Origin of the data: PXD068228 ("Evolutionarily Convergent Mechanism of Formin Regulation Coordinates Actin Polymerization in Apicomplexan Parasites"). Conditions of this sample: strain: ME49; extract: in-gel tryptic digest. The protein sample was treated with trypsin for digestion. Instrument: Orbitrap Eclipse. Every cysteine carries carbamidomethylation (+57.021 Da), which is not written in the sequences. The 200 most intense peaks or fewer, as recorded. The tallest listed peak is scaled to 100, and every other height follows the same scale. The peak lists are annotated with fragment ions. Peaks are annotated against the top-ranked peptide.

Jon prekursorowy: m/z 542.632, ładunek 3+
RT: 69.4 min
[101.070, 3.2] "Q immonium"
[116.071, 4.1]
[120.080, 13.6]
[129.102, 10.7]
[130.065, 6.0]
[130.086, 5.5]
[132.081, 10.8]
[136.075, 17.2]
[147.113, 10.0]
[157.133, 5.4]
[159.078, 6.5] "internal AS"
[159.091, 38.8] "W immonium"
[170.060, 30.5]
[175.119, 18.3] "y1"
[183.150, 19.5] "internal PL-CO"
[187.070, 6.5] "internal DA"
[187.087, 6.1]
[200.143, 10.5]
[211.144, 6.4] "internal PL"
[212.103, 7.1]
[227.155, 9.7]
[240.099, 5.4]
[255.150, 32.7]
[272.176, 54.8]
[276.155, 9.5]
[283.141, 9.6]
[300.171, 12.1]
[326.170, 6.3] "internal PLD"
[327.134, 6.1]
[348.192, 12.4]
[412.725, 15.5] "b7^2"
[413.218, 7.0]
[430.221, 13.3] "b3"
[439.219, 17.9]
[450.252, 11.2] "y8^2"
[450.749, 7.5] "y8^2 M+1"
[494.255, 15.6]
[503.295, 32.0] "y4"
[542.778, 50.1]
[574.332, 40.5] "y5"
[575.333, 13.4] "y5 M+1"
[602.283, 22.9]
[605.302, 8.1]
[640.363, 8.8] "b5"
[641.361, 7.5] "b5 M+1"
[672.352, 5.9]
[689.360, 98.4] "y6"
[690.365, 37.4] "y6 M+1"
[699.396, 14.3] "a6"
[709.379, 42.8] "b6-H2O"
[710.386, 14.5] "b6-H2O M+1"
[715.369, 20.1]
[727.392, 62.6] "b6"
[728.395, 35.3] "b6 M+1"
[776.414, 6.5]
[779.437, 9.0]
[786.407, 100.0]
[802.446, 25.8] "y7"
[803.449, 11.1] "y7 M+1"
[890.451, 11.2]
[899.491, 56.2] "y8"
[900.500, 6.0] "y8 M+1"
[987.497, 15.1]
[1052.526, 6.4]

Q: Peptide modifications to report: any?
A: No.

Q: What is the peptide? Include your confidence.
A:
1) SWRPLSPLDASQIR [0.99]
Likely also present: WLAIYYEK/2 at m/z 543.29, with 147.113 y1, 276.155 y2, 300.171 b2, 439.219 y3, 602.283 y4, 715.369 y5, 786.407 y6